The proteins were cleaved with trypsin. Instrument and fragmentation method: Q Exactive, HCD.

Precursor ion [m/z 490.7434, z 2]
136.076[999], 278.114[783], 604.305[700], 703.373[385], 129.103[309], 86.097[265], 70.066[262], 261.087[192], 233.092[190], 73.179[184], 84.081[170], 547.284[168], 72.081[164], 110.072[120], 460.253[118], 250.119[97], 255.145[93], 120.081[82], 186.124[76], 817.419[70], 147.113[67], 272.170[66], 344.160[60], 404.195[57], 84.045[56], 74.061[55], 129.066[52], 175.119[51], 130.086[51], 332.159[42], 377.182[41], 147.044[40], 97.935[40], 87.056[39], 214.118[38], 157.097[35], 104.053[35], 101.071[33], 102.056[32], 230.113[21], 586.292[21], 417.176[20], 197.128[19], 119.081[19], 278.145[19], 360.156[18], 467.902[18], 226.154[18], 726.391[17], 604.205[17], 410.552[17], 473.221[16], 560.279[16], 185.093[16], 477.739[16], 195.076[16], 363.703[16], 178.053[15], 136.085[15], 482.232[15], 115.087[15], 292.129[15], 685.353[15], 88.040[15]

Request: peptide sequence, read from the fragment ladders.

A neutral mass of 979.472 Da follows from the precursor at m/z 490.7434 with charge 2+.

The y ions, taken from the C-terminus, build up from water plus a proton (19.018):
y1 175.119: +156.101 = R
y2 272.170: +97.051 = P
y4 460.253: +188.083 = a gap, perhaps S + T
y5 547.284: +87.031 = S
y6 604.305: +57.021 = G
y7 703.373: +99.068 = V
y8 817.419: +114.046 = N
MH+ exceeds the last y ion by 163.06, corresponding to Y

b ions in order from the N-terminus, measured from a proton (1.007):
b2 278.114: +277.107 = a gap, perhaps N + Y
b3 377.182: +99.068 = V

So far the sequence reads YNVGS<188.083>PR, with masses in place of the unread parts.

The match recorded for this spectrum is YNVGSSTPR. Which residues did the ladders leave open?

ST accounts for the 188.083 gap (calc. 188.080).
The peptide's calculated mass is 979.472 Da.

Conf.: confident, 99%
Ion assignments:
70.07,immonium P
72.08,immonium V
74.06,immonium T
87.06,immonium N
129.10,int VG-CO
136.08,immonium Y
157.10,int VG
175.12,y1
186.12,int NV-CO
214.12,int NV
250.12,a2
255.15,y2-NH3
261.09,b2-NH3
272.17,y2
278.11,b2
360.16,b3-NH3
377.18,b3
417.18,b4-NH3
460.25,y4
482.23,p-NH3(2+)
547.28,y5
586.29,y6-H2O
604.31,y6
703.37,y7
817.42,y8